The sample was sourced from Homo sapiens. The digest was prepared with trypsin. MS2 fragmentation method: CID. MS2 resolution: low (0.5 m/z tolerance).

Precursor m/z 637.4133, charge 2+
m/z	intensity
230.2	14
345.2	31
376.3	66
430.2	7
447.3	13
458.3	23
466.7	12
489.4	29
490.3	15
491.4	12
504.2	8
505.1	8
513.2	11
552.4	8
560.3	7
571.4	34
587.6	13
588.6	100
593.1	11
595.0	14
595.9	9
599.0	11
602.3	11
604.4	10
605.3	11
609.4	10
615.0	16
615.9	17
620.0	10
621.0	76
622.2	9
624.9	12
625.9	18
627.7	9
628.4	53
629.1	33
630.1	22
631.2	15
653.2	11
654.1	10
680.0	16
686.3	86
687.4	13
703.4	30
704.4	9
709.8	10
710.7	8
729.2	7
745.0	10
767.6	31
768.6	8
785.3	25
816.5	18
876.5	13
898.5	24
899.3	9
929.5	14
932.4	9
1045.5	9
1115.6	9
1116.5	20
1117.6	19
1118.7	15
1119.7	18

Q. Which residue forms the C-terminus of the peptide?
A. It is lysine (K).

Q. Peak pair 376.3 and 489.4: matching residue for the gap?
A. They sit 113.1 apart, and that matches leucine or isoleucine (L/I) (residue mass 113.1).

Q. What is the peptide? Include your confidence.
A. (+229.16)-DLLDVLK(+229.16), probability 99%

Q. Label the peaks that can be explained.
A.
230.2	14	?
345.2	31	b1
376.3	66	y1
430.2	7	a2
447.3	13	?
458.3	23	b2
466.7	12	?
489.4	29	y2
490.3	15	?
491.4	12	?
504.2	8	?
505.1	8	?
513.2	11	?
552.4	8	?
560.3	7	?
571.4	34	b3
587.6	13	?
588.6	100	?
593.1	11	?
595.0	14	?
595.9	9	?
599.0	11	?
602.3	11	?
604.4	10	?
605.3	11	?
609.4	10	?
615.0	16	?
615.9	17	?
620.0	10	?
621.0	76	?
622.2	9	?
624.9	12	?
625.9	18	?
627.7	9	?
628.4	53	prec-H2O²⁺
629.1	33	?
630.1	22	?
631.2	15	?
653.2	11	?
654.1	10	?
680.0	16	?
686.3	86	b4
687.4	13	b4 iso1
703.4	30	y4
704.4	9	y4 iso1
709.8	10	?
710.7	8	?
729.2	7	?
745.0	10	?
767.6	31	?
768.6	8	?
785.3	25	b5
816.5	18	y5
876.5	13	?
898.5	24	b6
899.3	9	b6 iso1
929.5	14	y6
932.4	9	?
1045.5	9	?
1115.6	9	?
1116.5	20	?
1117.6	19	?
1118.7	15	?
1119.7	18	?

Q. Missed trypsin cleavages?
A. No.

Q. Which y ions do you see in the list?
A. y1, y2, y4, y5 and y6.